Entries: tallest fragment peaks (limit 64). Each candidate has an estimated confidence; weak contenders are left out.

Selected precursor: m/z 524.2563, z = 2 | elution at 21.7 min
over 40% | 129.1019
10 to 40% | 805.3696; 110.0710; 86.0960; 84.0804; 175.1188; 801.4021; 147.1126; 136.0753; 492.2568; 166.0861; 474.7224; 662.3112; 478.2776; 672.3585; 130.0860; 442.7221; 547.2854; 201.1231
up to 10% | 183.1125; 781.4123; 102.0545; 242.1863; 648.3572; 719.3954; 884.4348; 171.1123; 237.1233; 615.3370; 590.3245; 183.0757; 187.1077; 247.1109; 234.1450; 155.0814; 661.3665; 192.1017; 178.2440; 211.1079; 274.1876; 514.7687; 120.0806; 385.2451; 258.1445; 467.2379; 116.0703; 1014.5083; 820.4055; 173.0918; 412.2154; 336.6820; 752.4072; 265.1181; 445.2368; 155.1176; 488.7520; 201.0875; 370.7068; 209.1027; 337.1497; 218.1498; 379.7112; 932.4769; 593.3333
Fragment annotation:
175.1188 → y1 +R
478.2776 → y4 +GVF
615.3370 → y5 +H
672.3585 → y6 +G
336.6820 → y6^2
801.4021 → y7 +E
474.7224 → y8^2 +M[Oxidation]
247.1109 → b2 +VM[Oxidation]
884.4348 → y8-64
442.7221 → y8-64^2
183.1125 → b2-64
492.2568 → p-64^2
102.0545 → immonium E
110.0710 → immonium H
120.0806 → immonium F
Best hit: VM[Oxidation]EGHGVFR (confidence 99%)
Elemental formula: C45H70N14O13S; Theoretical neutral mass: 1046.4967 Da; Precursor error: +1.2 ppm

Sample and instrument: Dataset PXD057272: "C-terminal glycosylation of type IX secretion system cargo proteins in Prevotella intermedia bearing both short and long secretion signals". The biological material was derived from Prevotella intermedia ATCC 25611 = DSM 20706. Sample details: strain: ATCC 25611; medium: brain-heart infusion and tryptic soy broth with hemin, vitamin K and cysteine; time: 24 h growth. Digest: trypsin. Instrument for these spectra: Orbitrap Fusion Lumos.